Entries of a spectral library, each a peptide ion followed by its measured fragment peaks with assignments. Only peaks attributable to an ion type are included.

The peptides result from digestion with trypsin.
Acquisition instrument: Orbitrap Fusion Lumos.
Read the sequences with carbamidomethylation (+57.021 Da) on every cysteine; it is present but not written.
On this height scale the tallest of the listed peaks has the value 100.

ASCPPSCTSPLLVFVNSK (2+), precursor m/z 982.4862
1) [120.081]=10 "immonium F"
2) [133.043]=25 "immonium C(cam)"
3) [234.145]=16 "y2"
4) [301.096]=21 "b3-H2O"
5) [331.161]=9 "y3-NH3"
6) [348.187]=30 "y3"
7) [442.173]=7 "internal SCPP"
8) [447.255]=13 "y4"
9) [594.323]=35 "y5"
10) [630.255]=11 "internal PPSCTS"
11) [693.393]=14 "y6"
12) [806.476]=7 "y7"
13) [1016.611]=21 "y9"
14) [1103.644]=12 "y10"
15) [1548.810]=14 "y14"
16) [1627.842]=8 "y15-H2O"
17) [1645.858]=100 "y15"
Est. probability: 99%